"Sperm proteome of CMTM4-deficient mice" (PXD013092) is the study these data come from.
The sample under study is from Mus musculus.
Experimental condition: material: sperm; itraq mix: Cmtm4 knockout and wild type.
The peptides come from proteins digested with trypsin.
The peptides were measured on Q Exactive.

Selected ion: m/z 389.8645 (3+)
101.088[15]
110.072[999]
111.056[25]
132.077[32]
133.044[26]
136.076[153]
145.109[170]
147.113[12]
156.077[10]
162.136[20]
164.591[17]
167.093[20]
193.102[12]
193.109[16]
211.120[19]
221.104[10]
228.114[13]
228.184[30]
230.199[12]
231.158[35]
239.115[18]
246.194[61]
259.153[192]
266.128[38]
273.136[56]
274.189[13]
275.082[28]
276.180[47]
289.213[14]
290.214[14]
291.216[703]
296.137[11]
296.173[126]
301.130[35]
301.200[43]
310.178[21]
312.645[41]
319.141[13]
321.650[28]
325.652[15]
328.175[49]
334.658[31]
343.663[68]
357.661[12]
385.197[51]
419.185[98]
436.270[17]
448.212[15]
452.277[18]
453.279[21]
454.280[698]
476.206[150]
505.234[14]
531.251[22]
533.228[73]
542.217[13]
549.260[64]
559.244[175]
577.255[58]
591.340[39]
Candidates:
1. [iTRAQ4plex]-NC[Carbamidomethyl]GTHYK[iTRAQ4plex] (near certain)
Precursor mass error: -2.5 ppm; Bonds covered: 6 of 6; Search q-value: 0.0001; Order not fixed by the main ion series: none
Peak identities: [(110.07, "imm. H"), (133.04, "imm. C(cam)"), (136.08, "imm. Y"), (145.11, "tag ion"), (211.12, "internal-TH-28"), (221.10, "internal-TH-18"), (231.16, "a1"), (239.12, "internal-TH"), (259.15, "b1"), (273.14, "internal-HY-28"), (274.19, "y1-17"), (291.22, "y1"), (296.14, "internal-GTH"), (296.17, "y3^2"), (301.13, "internal-HY"), (357.66, "b5^2"), (419.19, "b2"), (436.27, "y2-18"), (448.21, "a3"), (454.28, "y2"), (476.21, "b3"), (549.26, "a4"), (559.24, "b4-18"), (577.26, "b4"), (591.34, "y3")]